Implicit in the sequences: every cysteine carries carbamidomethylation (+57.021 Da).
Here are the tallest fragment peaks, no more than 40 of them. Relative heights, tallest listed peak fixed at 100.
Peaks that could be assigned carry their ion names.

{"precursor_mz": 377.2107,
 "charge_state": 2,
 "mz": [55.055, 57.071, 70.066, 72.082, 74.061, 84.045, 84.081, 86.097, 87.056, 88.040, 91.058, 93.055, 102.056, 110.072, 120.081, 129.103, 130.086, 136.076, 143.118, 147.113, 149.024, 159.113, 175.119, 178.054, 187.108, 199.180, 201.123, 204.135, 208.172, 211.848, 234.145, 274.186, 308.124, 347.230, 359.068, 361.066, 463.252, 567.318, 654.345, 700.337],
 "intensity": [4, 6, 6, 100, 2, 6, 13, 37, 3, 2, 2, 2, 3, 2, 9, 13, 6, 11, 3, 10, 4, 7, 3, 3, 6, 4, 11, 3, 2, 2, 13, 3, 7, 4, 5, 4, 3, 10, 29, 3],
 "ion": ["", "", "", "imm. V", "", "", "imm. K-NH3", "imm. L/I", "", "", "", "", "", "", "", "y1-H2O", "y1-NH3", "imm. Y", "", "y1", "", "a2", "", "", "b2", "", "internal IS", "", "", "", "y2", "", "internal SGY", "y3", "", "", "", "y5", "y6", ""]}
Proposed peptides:
  VSGYISK (high, 90%)
Mass error: -0.0 ppm
Neutral mass: 752.407 Da

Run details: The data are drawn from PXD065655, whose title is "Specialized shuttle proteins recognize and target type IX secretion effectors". The sample was sourced from Flavobacterium johnsoniae. Sample details: strain: CJ1827 (streptomycin-resistant derivative of ATCC 17061); material: cell lysate; medium: Casitone Yeast Extract (CYE); extract: anti-GFP co-immunoprecipitation after DSSO cross-linking. Peptides were produced with trypsin as the protease. The instrument was Q Exactive Plus. Multiply charged fragments may be listed at their singly charged m/z, since the data were charge-deconvoluted.